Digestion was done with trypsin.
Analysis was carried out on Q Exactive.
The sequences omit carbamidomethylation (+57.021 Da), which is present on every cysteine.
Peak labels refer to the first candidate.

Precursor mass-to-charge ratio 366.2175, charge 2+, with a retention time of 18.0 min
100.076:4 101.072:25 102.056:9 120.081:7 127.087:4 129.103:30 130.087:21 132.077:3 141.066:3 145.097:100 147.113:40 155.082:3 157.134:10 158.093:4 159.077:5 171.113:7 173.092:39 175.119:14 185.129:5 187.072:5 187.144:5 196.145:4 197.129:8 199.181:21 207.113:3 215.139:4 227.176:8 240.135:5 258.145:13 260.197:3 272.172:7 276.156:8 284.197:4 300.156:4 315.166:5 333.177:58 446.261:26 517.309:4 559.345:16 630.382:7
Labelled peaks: {"147.11": "y1+ +K", "276.16": "y2+ +E", "333.18": "y3+ +G", "446.26": "y4+ +I", "559.35": "y5+ +L", "630.38": "y6+ +A", "173.09": "b2+ +TA", "129.10": "y1-H2O+", "130.09": "y1-NH3+", "258.15": "y2-H2O+", "315.17": "y3-H2O+", "155.08": "b2-H2O+", "145.10": "a2+", "157.13": "internal AL-CO", "159.08": "internal GE-CO", "171.11": "internal IG", "185.13": "internal AL", "187.07": "internal GE", "199.18": "internal LI-CO", "227.18": "internal LI", "284.20": "internal LIG", "300.16": "internal IGE", "102.06": "imm. E"}
Best candidate: TALIGEK [highly likely, 90%]
Mods: none; Molecular formula: C32H58N8O11; Theoretical neutral mass: 730.4225 Da; Neutral mass: 730.420 Da